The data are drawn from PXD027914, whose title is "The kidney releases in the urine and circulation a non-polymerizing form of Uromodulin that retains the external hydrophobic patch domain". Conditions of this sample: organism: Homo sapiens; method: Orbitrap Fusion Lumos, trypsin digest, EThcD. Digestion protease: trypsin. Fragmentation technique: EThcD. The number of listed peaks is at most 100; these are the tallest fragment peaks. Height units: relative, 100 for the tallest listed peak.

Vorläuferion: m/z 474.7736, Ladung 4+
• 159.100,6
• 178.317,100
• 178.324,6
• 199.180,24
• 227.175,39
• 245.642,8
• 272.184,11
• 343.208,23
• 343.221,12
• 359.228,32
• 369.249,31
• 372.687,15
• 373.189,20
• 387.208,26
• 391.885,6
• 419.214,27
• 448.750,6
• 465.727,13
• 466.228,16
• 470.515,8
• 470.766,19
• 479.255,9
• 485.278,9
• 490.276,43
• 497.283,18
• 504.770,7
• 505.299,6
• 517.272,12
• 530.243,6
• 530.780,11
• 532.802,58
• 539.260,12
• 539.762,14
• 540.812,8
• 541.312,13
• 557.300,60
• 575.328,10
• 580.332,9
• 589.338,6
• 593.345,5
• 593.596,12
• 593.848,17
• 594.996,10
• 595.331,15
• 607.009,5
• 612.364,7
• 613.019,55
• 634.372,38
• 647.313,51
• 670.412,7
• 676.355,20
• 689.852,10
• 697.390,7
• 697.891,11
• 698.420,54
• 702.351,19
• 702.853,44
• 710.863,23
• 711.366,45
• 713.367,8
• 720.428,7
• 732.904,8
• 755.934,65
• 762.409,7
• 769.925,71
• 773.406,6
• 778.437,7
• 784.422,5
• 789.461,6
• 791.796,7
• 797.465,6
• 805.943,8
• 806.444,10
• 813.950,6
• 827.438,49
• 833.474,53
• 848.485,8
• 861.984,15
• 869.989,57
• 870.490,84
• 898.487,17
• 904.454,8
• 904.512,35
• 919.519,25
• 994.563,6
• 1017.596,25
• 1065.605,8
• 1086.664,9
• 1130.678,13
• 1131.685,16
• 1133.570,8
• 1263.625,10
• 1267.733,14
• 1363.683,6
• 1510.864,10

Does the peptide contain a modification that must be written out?
No reportable modification.

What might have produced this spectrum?
LLDTPLYALLHKDDIR (prob. 90%)

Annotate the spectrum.
159.10: z1+
199.18: a2+
227.18: b2+
272.18: z2+
359.23: c3+
387.21: z3+
448.75: y7++
470.52: precursor-NH3++++
485.28: y12+++
497.28: z8++
532.80: z9++
540.81: y9++
557.30: y14+++
580.33: c15+++
595.00: y15+++
595.33: y15+++ M+1
634.37: c11++
670.41: c6+
698.42: c12++
755.93: c13++
769.93: z13++
827.44: z14++
833.47: c7+
869.99: c15++
870.49: c15++ M+1
904.51: c8+
994.56: z8+H+
1017.60: c9+
1065.61: z9+H+
1130.68: c10+
1131.69: c10+ M+1
1267.73: c11+
1510.86: c13+

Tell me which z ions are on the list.
z1, z2, z3, z8, z9, z13 and z14.

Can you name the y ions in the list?
y7, y9, y12, y14 and y15.

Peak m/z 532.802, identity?
m/z 532.802 is z9++: the last 9 residues (ALLHKDDIR), charge 2+.